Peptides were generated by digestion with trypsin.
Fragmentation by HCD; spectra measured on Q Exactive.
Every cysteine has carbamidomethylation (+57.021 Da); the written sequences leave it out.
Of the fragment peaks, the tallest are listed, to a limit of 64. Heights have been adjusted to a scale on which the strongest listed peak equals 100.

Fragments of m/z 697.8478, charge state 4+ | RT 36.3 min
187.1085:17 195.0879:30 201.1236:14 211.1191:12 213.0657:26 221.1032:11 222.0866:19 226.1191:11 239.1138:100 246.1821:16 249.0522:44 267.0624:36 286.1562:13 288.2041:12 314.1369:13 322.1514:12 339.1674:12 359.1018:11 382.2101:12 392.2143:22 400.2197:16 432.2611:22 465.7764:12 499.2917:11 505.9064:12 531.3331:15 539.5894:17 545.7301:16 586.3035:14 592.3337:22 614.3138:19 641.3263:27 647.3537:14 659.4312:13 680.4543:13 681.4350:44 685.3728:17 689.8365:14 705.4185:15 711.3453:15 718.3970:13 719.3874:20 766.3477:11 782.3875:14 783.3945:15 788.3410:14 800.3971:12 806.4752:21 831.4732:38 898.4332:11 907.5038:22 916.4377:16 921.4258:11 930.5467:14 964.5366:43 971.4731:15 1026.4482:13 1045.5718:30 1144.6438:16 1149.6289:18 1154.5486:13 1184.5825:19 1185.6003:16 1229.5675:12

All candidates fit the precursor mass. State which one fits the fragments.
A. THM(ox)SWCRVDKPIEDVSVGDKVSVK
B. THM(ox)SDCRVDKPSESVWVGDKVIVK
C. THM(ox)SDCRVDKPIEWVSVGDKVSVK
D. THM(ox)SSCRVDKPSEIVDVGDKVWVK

The answer is D.

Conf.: 0.99
Peaks accounted for: 211.12 -> a2, 221.10 -> b2-H2O, 239.11 -> b2, 246.18 -> y2, 314.14 -> int PSE, 322.15 -> b3-CH4SO, 382.21 -> y10^3, 400.22 -> int VGDK, 432.26 -> y3, 465.78 -> y8^2, 531.33 -> y4, 545.73 -> b9^2, 659.43 -> y5, 685.37 -> y12-NH3^2, 766.35 -> b13^2, 831.47 -> y7, 907.50 -> y16^2, 921.43 -> b16-NH3^2, 930.55 -> y8, 1026.45 -> b9-CH4SO, 1045.57 -> y9, 1144.64 -> y10, 1154.55 -> b10-CH4SO